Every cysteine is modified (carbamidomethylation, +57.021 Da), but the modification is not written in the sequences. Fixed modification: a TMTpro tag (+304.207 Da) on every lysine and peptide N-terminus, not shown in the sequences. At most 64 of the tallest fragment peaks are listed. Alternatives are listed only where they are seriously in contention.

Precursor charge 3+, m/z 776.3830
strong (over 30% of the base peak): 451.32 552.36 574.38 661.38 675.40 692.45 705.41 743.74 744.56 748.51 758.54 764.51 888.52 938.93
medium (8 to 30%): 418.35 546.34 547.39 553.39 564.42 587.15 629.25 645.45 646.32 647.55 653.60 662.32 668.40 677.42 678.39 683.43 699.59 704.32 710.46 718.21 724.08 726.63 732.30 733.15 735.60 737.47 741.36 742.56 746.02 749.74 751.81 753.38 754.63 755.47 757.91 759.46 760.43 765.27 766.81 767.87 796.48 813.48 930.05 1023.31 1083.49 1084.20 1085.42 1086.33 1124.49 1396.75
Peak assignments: {"y1": 451.32, "y2": 552.36, "y2 isotope": 553.39, "b11-H2O^2+": 683.43, "b11^2+ or b4": 692.45, "b12^2+": 757.91, "y4-NH3": 796.48, "y4": 813.48, "b14^2+": 888.52, "b15-H2O^2+": 930.05, "b15^2+": 938.93, "b8": 1124.49}
Best hit: NSGETTETSDGMNFTK, probability 99%
Mods: only the fixed ones | Formula: C84[13C]14H157N21[15N]4O37S | Monoisotopic mass: 2326.1244 Da | Error: +1.2 ppm | Matched intensity: 27% | Bonds covered: 4 of 15 | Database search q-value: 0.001 | Taxon: Homo sapiens | Precursor neutral mass: 2326.127 Da | Order not shown by the fragments: N1-T8, S9-M12, N13-F14

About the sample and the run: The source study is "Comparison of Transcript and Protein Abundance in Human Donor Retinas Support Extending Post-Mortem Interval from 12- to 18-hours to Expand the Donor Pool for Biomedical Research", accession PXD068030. Material from Homo sapiens was analysed. Retina punches were lysed in SDS/TEAB by bead beating and sonication, then S-Trap trypsin digested and TMTpro 16-plex labelled. The mixture was split into 20 online high-pH fractions, then run on low-pH 140-min RP LC on an Orbitrap Eclipse with SPS-MS3. Sample details: material: retina (macular punch inferior to fovea); mixed in multiplex: post-mortem interval 12 h and 18 h, 7 donors; fraction: high pH fraction 21% acetonitrile. Peptides were generated by digestion with trypsin. Instrument and fragmentation method: Orbitrap Eclipse, CID. Fragments were measured at unit resolution, so match them within 0.5 m/z.